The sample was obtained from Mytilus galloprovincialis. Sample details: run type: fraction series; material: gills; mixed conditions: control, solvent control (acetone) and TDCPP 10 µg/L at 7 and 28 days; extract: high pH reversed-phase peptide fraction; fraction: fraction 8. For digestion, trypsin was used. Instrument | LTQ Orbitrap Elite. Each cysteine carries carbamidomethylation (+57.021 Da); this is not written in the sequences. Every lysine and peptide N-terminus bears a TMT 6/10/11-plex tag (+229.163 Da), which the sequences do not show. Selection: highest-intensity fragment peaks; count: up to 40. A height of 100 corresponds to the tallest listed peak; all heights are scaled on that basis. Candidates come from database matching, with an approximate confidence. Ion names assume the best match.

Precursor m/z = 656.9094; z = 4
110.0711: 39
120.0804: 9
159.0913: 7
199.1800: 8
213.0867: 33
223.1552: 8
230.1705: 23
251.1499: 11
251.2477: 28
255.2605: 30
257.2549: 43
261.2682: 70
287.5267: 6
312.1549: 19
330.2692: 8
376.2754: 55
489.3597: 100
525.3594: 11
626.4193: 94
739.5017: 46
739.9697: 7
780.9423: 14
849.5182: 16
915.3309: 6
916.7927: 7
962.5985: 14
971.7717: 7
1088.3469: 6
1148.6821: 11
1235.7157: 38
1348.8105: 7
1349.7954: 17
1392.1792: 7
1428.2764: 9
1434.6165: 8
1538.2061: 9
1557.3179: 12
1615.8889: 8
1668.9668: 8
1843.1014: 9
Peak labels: y1 at 376.2754, y2 at 489.3597, y3 at 626.4193, y4 at 739.5017, b3 at 849.5182, b4 at 962.5985, b5 at 1148.6821, b6 at 1235.7157, b7 at 1348.8105, b9^2 at 780.9423, internal PD at 213.0867, internal IH-CO at 223.1552, internal IH at 251.1499, internal PDV at 312.1549, immonium H at 110.0711, immonium F at 120.0804, immonium W at 159.0913, tag ion at 230.1705
Ranking:
  KFDLWSLPDVLIIHLK	0.99
Modifications: only the fixed ones | Precursor mass error: +0.4 ppm | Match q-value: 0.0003 | Protein: Ubiquitin carboxyl-terminal hydrolase (MGAL_10B046550, A0A8B6DHW2) | Organism: Mytilus galloprovincialis | Measured neutral mass: 2623.608 Da | Residues whose order the peaks leave open: K1-D3, P8-D9, V10-I12